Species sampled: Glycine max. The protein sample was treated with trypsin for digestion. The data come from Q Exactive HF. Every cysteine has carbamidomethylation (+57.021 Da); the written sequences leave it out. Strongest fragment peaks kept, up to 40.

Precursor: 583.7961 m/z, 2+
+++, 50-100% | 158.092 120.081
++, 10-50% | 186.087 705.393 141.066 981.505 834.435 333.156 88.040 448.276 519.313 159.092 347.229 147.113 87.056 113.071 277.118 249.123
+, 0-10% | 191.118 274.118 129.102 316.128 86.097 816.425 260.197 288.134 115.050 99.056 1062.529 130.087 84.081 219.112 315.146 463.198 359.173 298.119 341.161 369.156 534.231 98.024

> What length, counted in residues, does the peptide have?
The peptide has 10 residues.

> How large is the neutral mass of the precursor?
1165.578 Da, from (m/z − 1.00728) × 2.

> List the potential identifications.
{"NAFEWATSLK": "high, 99%"}

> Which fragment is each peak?
147.11 [y1]; 260.20 [y2]; 347.23 [y3]; 448.28 [y4]; 519.31 [y5]; 705.39 [y6]; 834.44 [y7]; 981.51 [y8]; 186.09 [b2]; 333.16 [b3]; 129.10 [y1-H2O]; 130.09 [y1-NH3]; 816.43 [y7-H2O]; 315.15 [b3-H2O]; 316.13 [b3-NH3]; 87.06 [a1]; 158.09 [a2]; 191.12 [int. AF-CO]; 219.11 [int. AF]; 249.12 [int. FE-CO]; 277.12 [int. FE]; 341.16 [int. WAT-H2O]; 359.17 [int. WAT]; 463.20 [int. FEW]; 534.23 [int. AFEW]; 84.08 [imm(K-NH3)]; 86.10 [imm(L/I)]; 120.08 [imm(F)]; 159.09 [imm(W)]

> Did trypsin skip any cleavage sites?
No missed sites.

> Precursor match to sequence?
Error +0.7 ppm vs. calculated m/z 583.7957.